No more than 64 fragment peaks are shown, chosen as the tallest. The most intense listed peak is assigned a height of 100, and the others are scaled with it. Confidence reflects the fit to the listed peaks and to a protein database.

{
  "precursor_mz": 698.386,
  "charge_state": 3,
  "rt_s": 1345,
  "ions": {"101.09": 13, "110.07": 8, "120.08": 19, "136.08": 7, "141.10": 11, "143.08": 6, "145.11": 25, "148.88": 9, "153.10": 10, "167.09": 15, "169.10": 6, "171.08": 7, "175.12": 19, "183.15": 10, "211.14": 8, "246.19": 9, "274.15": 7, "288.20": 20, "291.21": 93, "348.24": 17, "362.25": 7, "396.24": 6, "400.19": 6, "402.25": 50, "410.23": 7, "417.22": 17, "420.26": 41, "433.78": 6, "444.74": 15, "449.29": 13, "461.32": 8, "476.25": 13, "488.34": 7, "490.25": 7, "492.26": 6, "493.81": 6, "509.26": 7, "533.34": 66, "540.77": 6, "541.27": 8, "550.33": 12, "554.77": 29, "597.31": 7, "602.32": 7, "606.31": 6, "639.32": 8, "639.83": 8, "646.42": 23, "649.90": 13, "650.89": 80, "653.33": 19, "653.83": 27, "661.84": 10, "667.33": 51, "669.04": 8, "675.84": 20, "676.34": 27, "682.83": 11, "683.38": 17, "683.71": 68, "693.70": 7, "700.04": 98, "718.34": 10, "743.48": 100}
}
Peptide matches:
#1 [+144.1021]-LK[+144.1021]EC[+57.0215]C[+57.0215]EK[+114.0317]PLLEK[+144.1021]: 90%
Elemental formula: C83[13C]9H157N20[15N]3O27S2; Calculated mass: 2092.1274 Da; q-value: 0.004; Source protein: Albumin (ALB, P02768); Protein positions: 299-310; Taxon: Homo sapiens; Precursor neutral mass: 2092.136 Da; Order not fixed by the main ion series: L1-C4
Interpreted peaks:
145.11,whole tag
291.21,y1
402.25,y2-H2O
410.23,b4^2+
420.26,y2
490.25,b5^2+
533.34,y3
554.77,b6^2+
646.42,y4
675.84,b7^2+
676.34,b7^2+ iso1
743.48,y5

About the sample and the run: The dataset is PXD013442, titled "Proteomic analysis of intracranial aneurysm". The sample derives from Homo sapiens. The study examines the proteomic basis of intracranial aneurysm formation, rupture and subsequent cerebral vasospasm. Pooled brain vessel tissue and serum from three patient subgroups with intracranial aneurysm and a control group without cerebrovascular disorder were compared by iTRAQ labelling, with each run holding all four groups. Peptides were generated by digestion with trypsin. Instrument = LTQ Orbitrap; fragmentation = HCD.